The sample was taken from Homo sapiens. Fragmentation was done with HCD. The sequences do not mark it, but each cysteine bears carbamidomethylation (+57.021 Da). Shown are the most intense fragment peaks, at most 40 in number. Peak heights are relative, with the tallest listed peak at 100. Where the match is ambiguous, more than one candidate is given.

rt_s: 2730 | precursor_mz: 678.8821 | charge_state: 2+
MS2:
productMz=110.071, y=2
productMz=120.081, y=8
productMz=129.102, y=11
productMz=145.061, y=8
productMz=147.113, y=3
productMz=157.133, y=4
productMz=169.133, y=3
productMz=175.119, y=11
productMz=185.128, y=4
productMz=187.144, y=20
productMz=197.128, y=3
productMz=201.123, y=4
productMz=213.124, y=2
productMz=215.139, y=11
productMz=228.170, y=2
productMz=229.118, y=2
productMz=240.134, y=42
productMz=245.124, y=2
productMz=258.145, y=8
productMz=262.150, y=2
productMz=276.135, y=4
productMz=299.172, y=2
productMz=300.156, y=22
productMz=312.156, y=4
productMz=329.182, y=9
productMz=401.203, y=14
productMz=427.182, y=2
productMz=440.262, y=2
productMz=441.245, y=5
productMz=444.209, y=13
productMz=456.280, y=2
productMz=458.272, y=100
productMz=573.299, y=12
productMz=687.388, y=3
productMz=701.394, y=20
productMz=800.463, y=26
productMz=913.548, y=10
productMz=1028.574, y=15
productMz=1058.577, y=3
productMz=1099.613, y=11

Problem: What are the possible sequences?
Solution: [Carbamyl]-TLADIVKDPVSR, secure

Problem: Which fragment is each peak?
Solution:
b(1) 145.061
internal LA-CO 157.133
internal PV-CO 169.133
y(1) 175.119
internal LA 185.128
internal PV 197.128
internal DI-CO 201.123
internal VK 228.170
internal DI 229.118
b(2)-H2O 240.134
y(2)-NH3 245.124
b(2) 258.145
y(2) 262.150
internal LAD 300.156
internal DPV 312.156
b(3) 329.182
y(4)-H2O 440.262
y(4)-NH3 441.245
b(4) 444.209
internal DIVK 456.280
y(4) 458.272
y(5) 573.299
y(6) 701.394
y(7) 800.463
y(8) 913.548
y(9) 1028.574
y(10) 1099.613

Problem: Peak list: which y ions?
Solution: y1, y2, y4, y5, y6, y7, y8, y9 and y10.